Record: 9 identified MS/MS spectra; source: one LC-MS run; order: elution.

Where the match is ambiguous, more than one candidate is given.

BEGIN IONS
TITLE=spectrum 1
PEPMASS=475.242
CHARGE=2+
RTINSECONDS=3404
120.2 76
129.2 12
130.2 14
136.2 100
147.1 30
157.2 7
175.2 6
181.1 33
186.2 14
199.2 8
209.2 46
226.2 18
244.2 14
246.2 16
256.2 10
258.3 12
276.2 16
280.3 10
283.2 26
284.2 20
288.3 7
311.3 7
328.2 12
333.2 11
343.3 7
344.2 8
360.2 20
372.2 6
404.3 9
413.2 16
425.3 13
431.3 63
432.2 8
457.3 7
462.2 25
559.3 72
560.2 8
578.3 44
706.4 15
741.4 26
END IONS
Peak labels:
147.1 y1
246.2 y2
360.2 y3
431.3 y4
578.3 y5
741.4 y6
209.2 b2
372.2 b3
129.2 y1-H2O
130.2 y1-NH3
343.3 y3-NH3
181.1 a2
344.2 a3
120.2 F immonium
136.2 Y immonium
432.2 y4 iso1
Interpretation: (pyro)-QPYFANVK (confidence 99%)

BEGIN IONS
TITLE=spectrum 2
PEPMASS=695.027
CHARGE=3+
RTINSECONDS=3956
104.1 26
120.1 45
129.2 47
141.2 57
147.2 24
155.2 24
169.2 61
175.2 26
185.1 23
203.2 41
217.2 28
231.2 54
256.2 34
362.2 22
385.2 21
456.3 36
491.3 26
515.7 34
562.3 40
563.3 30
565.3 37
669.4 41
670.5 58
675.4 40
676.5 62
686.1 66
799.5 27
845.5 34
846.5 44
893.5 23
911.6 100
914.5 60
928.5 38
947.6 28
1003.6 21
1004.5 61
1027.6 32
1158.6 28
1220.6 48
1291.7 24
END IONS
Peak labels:
147.2 y1
911.6 y9
185.1 b2
669.4 b8
928.5 b10
129.2 y1-H2O
893.5 y9-H2O
256.2 a3
104.1 M immonium
Interpretation: SPVGASGLMQIMPGTATHTVK (confidence 90%)

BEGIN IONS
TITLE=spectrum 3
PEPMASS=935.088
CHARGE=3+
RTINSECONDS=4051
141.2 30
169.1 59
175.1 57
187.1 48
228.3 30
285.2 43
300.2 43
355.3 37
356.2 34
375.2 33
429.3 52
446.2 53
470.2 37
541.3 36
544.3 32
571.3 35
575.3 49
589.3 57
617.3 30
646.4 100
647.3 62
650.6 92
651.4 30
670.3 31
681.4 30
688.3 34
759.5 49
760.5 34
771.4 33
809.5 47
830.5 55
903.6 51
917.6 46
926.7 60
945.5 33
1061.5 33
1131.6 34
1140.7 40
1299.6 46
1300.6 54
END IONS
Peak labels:
175.1 y1
375.2 y3
446.2 y4
575.3 y5
646.4 y6
759.5 y7
830.5 y8
945.5 y9
1131.6 y11
1299.6 y13
650.6 y13^2
187.1 b2
300.2 b3
169.1 b2-H2O
541.3 b6-NH3
617.3 a7 or b13^2
Interpretation: DALNSGSAGTDDEVATPAADDAIAEAAER (confidence 90%)

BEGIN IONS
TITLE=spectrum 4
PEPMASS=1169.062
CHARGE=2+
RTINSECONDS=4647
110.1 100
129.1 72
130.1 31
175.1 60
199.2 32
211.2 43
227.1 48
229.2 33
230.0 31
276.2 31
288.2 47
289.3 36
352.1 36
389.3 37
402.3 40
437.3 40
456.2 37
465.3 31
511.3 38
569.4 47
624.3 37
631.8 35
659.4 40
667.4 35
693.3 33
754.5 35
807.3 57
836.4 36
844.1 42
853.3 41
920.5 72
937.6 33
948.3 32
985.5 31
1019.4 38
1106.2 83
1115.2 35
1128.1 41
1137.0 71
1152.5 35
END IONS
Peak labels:
175.1 y1
276.2 y2
693.3 y5
807.3 y6
920.5 y7
1019.4 y8
Interpretation: MINNDTTLQLSSVLNQEC(cam)TR (confidence 90%)

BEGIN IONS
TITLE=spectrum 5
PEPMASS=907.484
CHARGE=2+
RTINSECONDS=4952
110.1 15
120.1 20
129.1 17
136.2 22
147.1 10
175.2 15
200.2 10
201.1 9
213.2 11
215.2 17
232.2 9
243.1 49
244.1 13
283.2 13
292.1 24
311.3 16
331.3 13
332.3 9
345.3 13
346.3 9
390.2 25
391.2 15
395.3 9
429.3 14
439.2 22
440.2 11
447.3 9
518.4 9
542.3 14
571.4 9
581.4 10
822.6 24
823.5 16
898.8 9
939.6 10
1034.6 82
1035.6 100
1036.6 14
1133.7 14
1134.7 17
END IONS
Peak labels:
175.2 y1
232.2 y2
331.3 y3
581.4 y5
822.6 y7
1034.6 y9
1133.7 y10
243.1 b2
390.2 b3
215.2 a2 or y2-NH3
898.8 parent-H2O^2
110.1 H immonium
120.1 F immonium
136.2 Y immonium
823.5 y7 iso1
Interpretation: LEFYQVPDLQHIVGR (confidence 99%)

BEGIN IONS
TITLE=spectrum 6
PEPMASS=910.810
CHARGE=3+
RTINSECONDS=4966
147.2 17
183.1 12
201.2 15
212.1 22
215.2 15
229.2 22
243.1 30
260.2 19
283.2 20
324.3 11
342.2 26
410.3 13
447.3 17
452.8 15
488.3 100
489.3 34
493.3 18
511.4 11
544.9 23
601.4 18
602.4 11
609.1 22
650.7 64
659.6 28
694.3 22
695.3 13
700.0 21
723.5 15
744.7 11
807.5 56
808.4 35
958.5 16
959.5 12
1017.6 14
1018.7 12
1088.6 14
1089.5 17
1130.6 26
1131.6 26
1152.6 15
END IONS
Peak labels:
147.2 y1
260.2 y2
488.3 y4
601.4 y5
958.5 y9
1130.6 y11
694.3 b6
807.5 b7
452.8 b8^2
1017.6 b9
1088.6 b10
544.9 b10^2
609.1 b11^2
659.6 b12^2
744.7 b14^2
243.1 y2-NH3
700.0 b13-H2O^2
489.3 y4 iso1
808.4 b7 iso1
959.5 y9 iso1
Interpretation: LAQEHDIPLAQTVAIGDGANDLPMIK (confidence 99%)

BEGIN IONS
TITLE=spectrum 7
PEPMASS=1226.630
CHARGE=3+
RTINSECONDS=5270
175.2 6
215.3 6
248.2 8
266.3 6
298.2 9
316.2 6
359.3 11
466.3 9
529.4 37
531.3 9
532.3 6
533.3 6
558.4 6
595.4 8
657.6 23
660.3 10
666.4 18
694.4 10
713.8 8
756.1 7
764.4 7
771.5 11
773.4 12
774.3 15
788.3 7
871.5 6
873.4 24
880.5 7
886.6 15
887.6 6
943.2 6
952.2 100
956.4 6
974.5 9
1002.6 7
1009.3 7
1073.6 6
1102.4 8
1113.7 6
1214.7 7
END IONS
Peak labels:
248.2 y2
529.4 y5
657.6 y6
771.5 y7
1113.7 y10
1214.7 y11
531.3 b5
266.3 b5^2
660.3 b6
774.3 b7
873.4 b8
974.5 b9
1102.4 b10
666.4 b12^2
773.4 b14^2
880.5 b16^2
956.4 b9-H2O
886.6 y8 or y17^2
Interpretation: (pyro)-QQPGHENVTQQTLTLTFNSSGVLTNIDNKPALTK (confidence 99%)

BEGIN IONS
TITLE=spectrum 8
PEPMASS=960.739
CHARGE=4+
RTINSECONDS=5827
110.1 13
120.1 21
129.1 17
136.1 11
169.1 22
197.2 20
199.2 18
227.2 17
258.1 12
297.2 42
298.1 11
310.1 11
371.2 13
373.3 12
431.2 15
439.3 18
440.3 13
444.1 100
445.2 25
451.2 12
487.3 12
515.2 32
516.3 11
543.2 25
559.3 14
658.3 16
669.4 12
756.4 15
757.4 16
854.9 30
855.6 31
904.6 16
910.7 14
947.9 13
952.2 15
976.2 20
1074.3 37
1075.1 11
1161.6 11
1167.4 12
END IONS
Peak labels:
373.3 y3
439.3 y7^2
854.9 y15^2
976.2 y17^2
1074.3 y19^2
169.1 b2
297.2 b3
444.1 b4
543.2 b5
129.1 y1-H2O
515.2 a5
110.1 H immonium
120.1 F immonium
136.1 Y immonium
445.2 b4 iso1
Interpretation: (pyro)-QGQM(ox)VPAFDKVVFSC(cam)PVLEPTGPLHTQFGYHIIK (confidence 90%)

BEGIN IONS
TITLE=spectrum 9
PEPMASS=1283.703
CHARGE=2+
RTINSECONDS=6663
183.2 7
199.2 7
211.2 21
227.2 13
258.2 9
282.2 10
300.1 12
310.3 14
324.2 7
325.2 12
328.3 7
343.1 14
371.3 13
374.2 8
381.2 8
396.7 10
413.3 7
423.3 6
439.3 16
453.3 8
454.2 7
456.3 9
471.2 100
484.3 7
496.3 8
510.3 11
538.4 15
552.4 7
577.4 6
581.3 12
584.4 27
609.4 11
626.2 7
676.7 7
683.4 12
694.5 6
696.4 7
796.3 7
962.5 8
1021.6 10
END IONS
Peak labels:
374.2 y4
471.2 y5
584.4 y6
683.4 y7
227.2 b2
413.3 b4
484.3 b5
581.3 b6
694.5 b7
1021.6 b10
300.1 y3-NH3
453.3 y5-H2O
199.2 a2
456.3 a5
Interpretation: LLADAPLVEVADGDYDIIVLPGGIK (confidence 90%)

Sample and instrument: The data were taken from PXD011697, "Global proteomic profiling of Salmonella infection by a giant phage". This sample is of Salmonella phage SPN3US origin. Sample conditions: material: cells; medium: M9CA medium with glucose. enzyme=trypsin. MS used: Orbitrap Fusion Lumos. Fragment masses are of low resolution, good to about 0.5 m/z.